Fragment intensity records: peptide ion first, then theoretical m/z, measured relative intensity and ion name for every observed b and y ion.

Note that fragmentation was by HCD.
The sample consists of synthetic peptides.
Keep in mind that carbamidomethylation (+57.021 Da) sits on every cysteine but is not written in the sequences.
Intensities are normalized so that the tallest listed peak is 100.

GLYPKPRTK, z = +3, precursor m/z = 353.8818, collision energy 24
445.266[100] (y7(2+))
363.735[62] (y6(2+))
501.314[36] (y4)
171.113[9] (b2)
629.409[8] (y5)
315.208[6] (y5(2+))
726.462[5] (y6)
147.113[2] (y1)
501.808[2] (y8(2+))
334.176[1] (b3)
251.161[1] (y4(2+))

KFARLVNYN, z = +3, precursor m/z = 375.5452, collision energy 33
133.061[100] (y1)
415.256[58] (b7(2+))
829.504[48] (b7)
358.234[35] (b6(2+))
308.700[15] (b5(2+))
715.461[15] (b6)
252.158[10] (b4(2+))
503.309[9] (b4)
616.393[5] (b5)
296.124[4] (y2)
496.787[4] (b8(2+))
276.171[3] (b2)

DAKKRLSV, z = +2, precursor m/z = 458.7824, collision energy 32
602.398[100] (y5)
401.269[88] (y7(2+))
365.750[50] (y6(2+))
730.493[35] (y6)
118.086[27] (y1)
474.303[22] (y4)
205.118[11] (y2)
187.071[9] (b2)
599.362[7] (b5)
356.727[6] (b6(2+))
300.185[4] (b5(2+))

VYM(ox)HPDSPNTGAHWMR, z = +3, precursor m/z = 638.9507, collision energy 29
684.809[100] (y12(2+))
757.356[36] (y6)
753.339[35] (y13(2+))
492.239[30] (y3)
629.298[29] (y4)
578.769[27] (y10(2+))
315.152[21] (y4(2+))
263.139[20] (b2)
858.404[19] (y7)
535.253[18] (y9(2+))
429.706[17] (y7(2+))
175.119[17] (y1)
547.233[16] (b4)
846.345[15] (b7)
700.335[14] (y5)
972.447[13] (y8)
410.174[13] (b3)
306.159[6] (y2)
379.182[6] (y6(2+))
826.856[6] (y14(2+))

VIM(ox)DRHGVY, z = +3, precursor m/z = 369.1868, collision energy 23
503.742[100] (y8(2+))
447.200[46] (y7(2+))
413.205[42] (b7(2+))
182.081[20] (y1)
462.740[14] (b8(2+))
213.160[3] (b2)
825.404[3] (b7)
384.695[3] (b6(2+))
746.358[3] (y6)
631.323[2] (b5)
631.331[2] (y5)
281.150[2] (y2)
893.393[1] (y7)
475.222[1] (b4)
475.230[1] (y4)
316.165[1] (b5(2+))
316.169[1] (y5(2+))
373.683[1] (y6(2+))
338.171[1] (y3)

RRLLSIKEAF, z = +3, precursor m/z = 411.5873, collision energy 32
166.086[100] (y1)
434.298[68] (b7(2+))
498.819[43] (b8(2+))
534.338[22] (b9(2+))
237.123[13] (y2)
370.250[13] (b6(2+))
313.708[11] (b5(2+))
426.294[11] (b3)
739.494[3] (b6)
157.108[3] (b2(2+))
494.261[2] (y4)
694.377[1] (y6)
313.210[1] (b2)
626.410[1] (b5)
607.345[1] (y5)
270.192[1] (b4(2+))
213.650[1] (b3(2+))

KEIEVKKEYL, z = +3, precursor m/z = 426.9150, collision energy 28
132.102[100] (y1)
680.398[33] (y5)
552.303[25] (y4)
390.237[20] (y6(2+))
575.821[18] (y9(2+))
908.509[14] (y7)
258.145[12] (b2)
295.165[12] (y2)
727.435[10] (b6)
371.229[8] (b3)
511.300[8] (y8(2+))
492.790[7] (b8(2+))
779.466[6] (y6)

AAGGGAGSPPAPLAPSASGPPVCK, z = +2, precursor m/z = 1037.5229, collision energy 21
773.408[100] (y16(2+))
529.237[42] (b8)
1545.809[36] (y16)
999.493[29] (y10)
794.379[26] (b11)
1280.667[23] (y13)
1075.553[17] (b14)
1070.530[10] (y11)
966.486[7] (y22(2+))
1004.516[7] (b13)
600.317[7] (y5)
657.339[6] (y6)
845.435[5] (y18(2+))
744.371[5] (y7)
307.143[5] (y2)
1448.757[5] (y15)
816.924[4] (y17(2+))
385.183[4] (b6)
626.289[4] (b9)
442.204[3] (b7)
909.464[2] (y20(2+))
1330.675[2] (b17)
1474.729[2] (b19)
937.975[2] (y21(2+))
815.408[2] (y8)
1689.863[2] (y18)
1417.707[2] (b18)
1632.841[2] (y17)
880.954[1] (y19(2+))
503.265[1] (y4)
314.146[1] (b5)
1351.704[1] (y14)
147.113[1] (y1)
902.440[1] (y9)
723.342[1] (b10)
1767.902[1] (b22)
1259.638[1] (b16)
1183.614[1] (y12)
1172.606[1] (b15)
891.432[1] (b12)
676.356[1] (y14(2+))
1002.004[1] (y23(2+))
640.837[1] (y13(2+))